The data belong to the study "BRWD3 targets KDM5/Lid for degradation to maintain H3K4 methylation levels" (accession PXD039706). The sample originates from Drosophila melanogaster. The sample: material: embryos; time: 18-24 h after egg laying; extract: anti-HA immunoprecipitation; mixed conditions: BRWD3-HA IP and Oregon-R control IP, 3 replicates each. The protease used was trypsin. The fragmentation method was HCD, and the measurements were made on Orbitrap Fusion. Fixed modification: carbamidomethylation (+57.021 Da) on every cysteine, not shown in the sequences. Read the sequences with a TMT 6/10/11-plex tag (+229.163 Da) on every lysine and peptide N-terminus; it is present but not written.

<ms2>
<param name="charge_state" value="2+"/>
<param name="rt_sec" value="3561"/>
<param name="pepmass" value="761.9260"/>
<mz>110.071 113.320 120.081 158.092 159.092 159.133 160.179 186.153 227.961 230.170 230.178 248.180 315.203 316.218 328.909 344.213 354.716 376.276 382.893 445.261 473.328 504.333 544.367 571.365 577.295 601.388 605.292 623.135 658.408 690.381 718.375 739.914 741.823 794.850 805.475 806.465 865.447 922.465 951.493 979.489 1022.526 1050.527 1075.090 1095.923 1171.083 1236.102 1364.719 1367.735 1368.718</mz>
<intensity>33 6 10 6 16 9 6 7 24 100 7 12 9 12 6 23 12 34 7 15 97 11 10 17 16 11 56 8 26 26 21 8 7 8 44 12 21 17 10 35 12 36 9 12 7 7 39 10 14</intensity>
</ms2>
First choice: NTCIFGGAPK
Match confidence: confident
Runners-up: none
PTMs: only the fixed ones; Monoisotopic mass: 1521.8379 Da; Error: -0.3 ppm; Matched intensity: 66%; Source protein: RNA helicase (DmRH5, Q8MZI3); Taxon: Drosophila melanogaster; Residues whose order the peaks leave open: none
Peak annotations: 376.276 [y1 +K], 473.328 [y2 +P], 544.367 [y3 +A], 601.388 [y4 +G], 658.408 [y5 +G], 805.475 [y6 +F], 344.213 [b1 +N], 445.261 [b2 +T], 605.292 [b3 +C], 718.375 [b4 +I], 865.447 [b5 +F], 922.465 [b6 +G], 979.489 [b7 +G], 1050.527 [b8 +A], 316.218 [a1], 577.295 [a3], 690.381 [a4], 951.493 [a7], 1022.526 [a8], 120.081 [imm F], 230.170 [cleaved tag]